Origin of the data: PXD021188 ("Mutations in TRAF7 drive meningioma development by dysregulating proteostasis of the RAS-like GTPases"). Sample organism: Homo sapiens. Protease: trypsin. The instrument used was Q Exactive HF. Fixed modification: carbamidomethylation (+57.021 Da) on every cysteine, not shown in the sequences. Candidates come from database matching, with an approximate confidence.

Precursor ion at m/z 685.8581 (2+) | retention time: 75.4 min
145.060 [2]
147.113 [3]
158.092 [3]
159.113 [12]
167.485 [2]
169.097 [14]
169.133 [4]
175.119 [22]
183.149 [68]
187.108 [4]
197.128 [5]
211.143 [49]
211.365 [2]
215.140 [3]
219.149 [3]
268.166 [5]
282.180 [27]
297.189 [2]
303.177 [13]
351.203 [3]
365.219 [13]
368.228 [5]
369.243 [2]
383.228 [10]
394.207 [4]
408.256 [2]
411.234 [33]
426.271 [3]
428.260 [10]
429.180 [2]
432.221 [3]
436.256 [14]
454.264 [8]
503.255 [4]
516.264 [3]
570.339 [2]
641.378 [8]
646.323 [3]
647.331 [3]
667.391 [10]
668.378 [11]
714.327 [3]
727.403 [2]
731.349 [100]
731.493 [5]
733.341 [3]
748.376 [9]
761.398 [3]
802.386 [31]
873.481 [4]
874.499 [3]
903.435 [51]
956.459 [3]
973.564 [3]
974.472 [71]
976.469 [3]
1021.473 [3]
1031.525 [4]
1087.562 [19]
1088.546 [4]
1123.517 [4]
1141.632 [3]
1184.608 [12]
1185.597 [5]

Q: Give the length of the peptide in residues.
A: A total of 13 residues.

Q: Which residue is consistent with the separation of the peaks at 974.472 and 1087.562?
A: The distance between the peaks is 113.090, which fits the residue mass of leucine or isoleucine (L/I), 113.084.

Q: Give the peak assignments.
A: 175.12 = y1 +R, 303.18 = y2 +Q, 432.22 = y3 +E, 503.26 = y4 +A, 731.35 = y6 +PM, 802.39 = y7 +A, 903.44 = y8 +T, 974.47 = y9 +A, 1087.56 = y10 +L, 1184.61 = y11 +P, 187.11 = b2 +SV, 158.09 = y1-NH3, 714.33 = y6-NH3, 956.46 = y9-H2O, 169.10 = b2-H2O, 159.11 = a2, 169.13 = internal-VP-CO, 183.15 = internal-PL-CO, 197.13 = internal-VP, 211.14 = internal-PL, 282.18 = internal-PLA, 383.23 = internal-PLAT, 429.18 = internal-PMAE, 454.26 = internal-PLATA

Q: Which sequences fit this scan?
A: SVPLATAPMAEQR
Posterior probability: 0.99